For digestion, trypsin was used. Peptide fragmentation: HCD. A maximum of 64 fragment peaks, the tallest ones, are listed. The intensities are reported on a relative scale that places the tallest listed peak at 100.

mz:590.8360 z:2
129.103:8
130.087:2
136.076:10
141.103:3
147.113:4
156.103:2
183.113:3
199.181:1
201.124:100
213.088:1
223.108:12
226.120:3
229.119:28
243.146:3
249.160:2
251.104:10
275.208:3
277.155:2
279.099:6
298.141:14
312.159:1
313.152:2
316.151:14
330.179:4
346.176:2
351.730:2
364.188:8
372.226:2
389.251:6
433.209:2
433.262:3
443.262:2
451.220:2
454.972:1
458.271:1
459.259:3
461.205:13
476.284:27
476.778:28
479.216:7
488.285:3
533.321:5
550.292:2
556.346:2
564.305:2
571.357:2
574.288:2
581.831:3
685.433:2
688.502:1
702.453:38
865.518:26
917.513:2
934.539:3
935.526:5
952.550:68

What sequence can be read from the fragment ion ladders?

Converting the precursor at m/z 590.8360 (2+) to neutral mass gives 1179.657 Da.

The y ions, taken from the C-terminus, build up from water plus a proton (19.018):
y1 147.113: +128.095 = K
y2 275.208: +128.095 = K
y3 389.251: +114.043 = N
y4 476.284: +87.033 = S
y6 702.453: +226.169 = perhaps L/I + L/I
y7 865.518: +163.065 = Y
y8 952.550: +87.032 = S
Remaining mass between the last y ion and MH+: 228.11 = tentatively D + L/I, or E + V, order unknown

b ions: N-terminus first, starting mass one proton (1.007):
b2 229.119: +228.112 = tentatively D + L/I, or E + V, or M + P, order unknown
b3 316.151: +87.032 = S
b4 479.216: +163.065 = Y

Reading, N- to C-terminus: [gap 228.112]SY[gap 226.169]SNKK (unresolved stretches are given as masses).

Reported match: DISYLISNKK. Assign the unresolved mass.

228.112: DI, 228.111 by calculation
226.169: LI, 226.168 by calculation
The whole peptide comes to 1179.650 Da, against 1179.657 measured.

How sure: secure, 99%
Fragment annotation: 129.10: y1-H2O, 130.09: y1-NH3, 136.08: imm. Y, 147.11: y1, 201.12: a2, 223.11: SY-CO internal, 229.12: b2, 243.15: NK internal, 249.16: YL-CO internal, 251.10: SY internal, 275.21: y2, 277.16: YL internal, 298.14: b3-H2O, 316.15: b3, 330.18: SNK internal, 346.18: ISY-H2O internal, 351.73: y6^2, 364.19: ISY internal, 372.23: y3-NH3, 389.25: y3, 433.26: y7^2, 443.26: ISNK internal, 451.22: a4, 458.27: y4-H2O, 459.26: y4-NH3, 461.21: b4-H2O, 476.28: y4, 476.78: y8^2, 479.22: b4, 533.32: y9^2, 571.36: y5-H2O, 574.29: b5-H2O, 581.83: p-H2O^2, 685.43: y6-NH3, 702.45: y6, 865.52: y7, 934.54: y8-H2O, 935.53: y8-NH3, 952.55: y8